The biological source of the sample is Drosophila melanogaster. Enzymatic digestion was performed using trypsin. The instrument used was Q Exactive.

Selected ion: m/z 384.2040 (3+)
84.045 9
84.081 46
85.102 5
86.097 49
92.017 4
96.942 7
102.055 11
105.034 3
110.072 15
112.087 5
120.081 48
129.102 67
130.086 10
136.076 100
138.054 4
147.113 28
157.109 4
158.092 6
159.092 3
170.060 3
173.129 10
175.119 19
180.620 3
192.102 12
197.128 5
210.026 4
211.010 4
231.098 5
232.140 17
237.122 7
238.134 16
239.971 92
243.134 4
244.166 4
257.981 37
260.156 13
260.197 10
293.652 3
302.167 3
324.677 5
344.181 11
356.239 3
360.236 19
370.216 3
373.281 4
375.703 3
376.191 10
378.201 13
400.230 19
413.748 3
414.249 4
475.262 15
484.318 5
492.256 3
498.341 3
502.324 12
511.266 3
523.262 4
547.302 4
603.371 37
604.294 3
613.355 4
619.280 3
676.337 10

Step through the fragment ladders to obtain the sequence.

Neutral precursor mass: 1149.590 Da, from m/z 384.2040 at charge 3+.

y ladder from the C-terminus, baseline water + proton = 19.018:
y1 175.119: +156.101 = R
y2 232.140: +57.021 = G
y3 360.236: +128.096 = K
y4 475.262: +115.026 = D
From the end of the y ladder to the whole peptide (MH+): 675.34 = residues left unassigned

Reading from the N-terminal end, the b series starts at a proton (1.007):
b 400.230: +399.223 = residues left unassigned
b 547.302: +147.072 = F
b 676.337: +129.035 = E

Reading, N- to C-terminus: (399.223 Da)FEDKGR (unresolved stretches are given as masses).

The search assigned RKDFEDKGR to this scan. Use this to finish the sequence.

399.223 Da is RKD, whose residues add up to 399.223.
Whole peptide: calculated 1149.589 Da, measured 1149.590.

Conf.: 0.99
Labelled peaks:
120.08 imm(F)
84.08 imm(K-NH3)
175.12 y1
400.23 b3
360.24 y3
232.14 y2
238.13 y4²⁺
475.26 y4
378.20 precursor-H2O³⁺
192.10 b3-NH3²⁺
102.06 imm(E)
676.34 b5
376.19 y6²⁺
84.05 imm(E-H2O)
158.09 y1-NH3
112.09 imm(R-NH3)
547.30 b4
157.11 y1-H2O
180.62 y3²⁺
293.65 y5-H2O²⁺